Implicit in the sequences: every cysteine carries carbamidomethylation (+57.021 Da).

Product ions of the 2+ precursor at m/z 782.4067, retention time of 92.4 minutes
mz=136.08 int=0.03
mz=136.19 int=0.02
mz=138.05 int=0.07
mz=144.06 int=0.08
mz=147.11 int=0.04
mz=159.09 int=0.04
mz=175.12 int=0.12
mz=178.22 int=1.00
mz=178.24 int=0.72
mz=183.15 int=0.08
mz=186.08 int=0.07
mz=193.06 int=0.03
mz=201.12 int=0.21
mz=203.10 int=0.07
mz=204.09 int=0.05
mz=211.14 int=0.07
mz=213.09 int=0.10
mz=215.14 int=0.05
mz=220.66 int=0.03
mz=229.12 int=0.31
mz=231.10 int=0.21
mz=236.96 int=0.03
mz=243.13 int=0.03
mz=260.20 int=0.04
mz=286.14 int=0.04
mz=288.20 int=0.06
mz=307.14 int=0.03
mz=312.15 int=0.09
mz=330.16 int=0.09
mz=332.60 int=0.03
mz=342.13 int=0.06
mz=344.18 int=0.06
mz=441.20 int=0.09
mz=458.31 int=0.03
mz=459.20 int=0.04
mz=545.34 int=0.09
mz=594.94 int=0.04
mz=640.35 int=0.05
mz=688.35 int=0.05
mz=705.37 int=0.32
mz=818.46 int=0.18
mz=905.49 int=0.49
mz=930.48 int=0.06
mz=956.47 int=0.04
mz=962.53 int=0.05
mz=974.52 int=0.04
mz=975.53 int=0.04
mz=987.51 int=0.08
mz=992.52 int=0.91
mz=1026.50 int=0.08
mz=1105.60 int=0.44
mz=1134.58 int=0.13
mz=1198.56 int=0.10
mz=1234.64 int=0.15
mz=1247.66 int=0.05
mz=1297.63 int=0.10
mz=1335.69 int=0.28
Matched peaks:
m/z 175.12: y1
m/z 201.12: a2
m/z 203.10: int(ET-CO)
m/z 213.09: int(ET-H2O)
m/z 215.14: int(EL-CO)
m/z 229.12: b2
m/z 231.10: int(ET)
m/z 243.13: int(EL)
m/z 288.20: y2
m/z 312.15: b3-H2O
m/z 330.16: b3
m/z 344.18: int(TEL)
m/z 441.20: b4-H2O
m/z 458.31: y4
m/z 545.34: y5
m/z 705.37: y6
m/z 818.46: y7
m/z 905.49: y8
m/z 992.52: y9
m/z 1105.60: y10
m/z 1234.64: y11
m/z 1335.69: y12
Proposed sequence: VETELSSICSGILR [99%]
Calculated mass: 1562.7974 Da | Error: +0.9 ppm | Intensity explained: 56% | Cleavages seen: 11 of 13 | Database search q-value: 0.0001 | Protein: 14-3-3-like protein G-BOX factor 14 kappa (GRF8, P48348) | Location: 95-108 | Species: Arabidopsis thaliana | Order not fixed by the main ion series: V1-E2, G11-I12

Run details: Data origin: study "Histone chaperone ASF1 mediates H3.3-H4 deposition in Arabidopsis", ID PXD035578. Taxonomy: Arabidopsis thaliana. The sample: strain: Col-0; method: IP-MS, 140 min gradient, Orbitrap. Enzymatic digestion was performed using trypsin. Precursor fragmentation: HCD.